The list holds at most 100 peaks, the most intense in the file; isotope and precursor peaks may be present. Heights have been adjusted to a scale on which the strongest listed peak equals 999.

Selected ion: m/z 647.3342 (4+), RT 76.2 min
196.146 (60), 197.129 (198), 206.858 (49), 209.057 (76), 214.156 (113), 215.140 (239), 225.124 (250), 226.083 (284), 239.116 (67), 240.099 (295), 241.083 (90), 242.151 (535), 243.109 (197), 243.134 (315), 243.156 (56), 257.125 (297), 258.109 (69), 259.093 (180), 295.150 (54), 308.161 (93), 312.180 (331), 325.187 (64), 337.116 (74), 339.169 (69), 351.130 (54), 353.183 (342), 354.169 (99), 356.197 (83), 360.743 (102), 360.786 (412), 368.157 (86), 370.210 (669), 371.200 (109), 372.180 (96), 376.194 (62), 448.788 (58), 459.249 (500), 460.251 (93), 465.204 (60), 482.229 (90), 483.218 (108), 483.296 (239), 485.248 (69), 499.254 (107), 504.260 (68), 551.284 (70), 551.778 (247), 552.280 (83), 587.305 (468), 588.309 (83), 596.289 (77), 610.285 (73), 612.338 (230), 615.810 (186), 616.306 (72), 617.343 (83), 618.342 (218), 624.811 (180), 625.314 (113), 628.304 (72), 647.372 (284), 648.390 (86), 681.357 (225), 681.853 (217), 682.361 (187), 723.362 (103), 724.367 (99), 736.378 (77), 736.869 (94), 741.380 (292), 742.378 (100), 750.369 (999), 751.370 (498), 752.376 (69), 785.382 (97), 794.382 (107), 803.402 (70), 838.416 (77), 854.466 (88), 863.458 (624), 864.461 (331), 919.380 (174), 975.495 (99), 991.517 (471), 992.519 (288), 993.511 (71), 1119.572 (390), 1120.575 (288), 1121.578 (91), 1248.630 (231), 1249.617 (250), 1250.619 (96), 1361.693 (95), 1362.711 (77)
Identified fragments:
312.180	y2
459.249	y3
587.305	y4
750.369	y5
863.458	y6
991.517	y7
1119.572	y8
1248.630	y9
624.811	y9++
1361.693	y10
681.357	y10++
242.151	b2
370.210	b3
483.296	b4
612.338	b5
741.380	b6
854.466	b7
295.150	y2-NH3
551.778	y8-NH3++
615.810	y9-H2O++
736.378	y11-H2O++
736.869	y11-NH3++
225.124	b2-NH3
353.183	b3-NH3
723.362	b6-H2O
214.156	a2
215.140	internal IE-CO
240.099	internal EQ-H2O
241.083	internal EE-H2O
243.109	internal NQ
243.134	internal IE
257.125	internal QQ
258.109	internal EQ
259.093	internal EE
354.169	internal IEE-H2O
356.197	internal NQL
372.180	internal IEE
499.254	internal QQIE
243.156	b2 13C
460.251	y3 13C
552.280	y8-NH3++ 13C
588.309	y4 13C
616.306	y9-H2O++ 13C
625.314	y9++ 13C
681.853	y10++ 13C
742.378	b6 13C
751.370	y5 13C
752.376	y5 13C2
864.461	y6 13C
992.519	y7 13C
1120.575	y8 13C
1121.578	y8 13C2
Leading candidate: IQQIEELENQLEQQLYQFHR (99%)
Modified residues: none
Calculated monoisotopic mass: 2585.2874 Da
Explained intensity: 73%
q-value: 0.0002
Taxon: Dictyostelium discoideum

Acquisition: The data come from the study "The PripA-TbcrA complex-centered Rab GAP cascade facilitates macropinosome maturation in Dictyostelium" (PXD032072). Species of origin: Dictyostelium discoideum. Digested with trypsin. The measurements used Q Exactive as the mass spectrometer and HCD for fragmentation.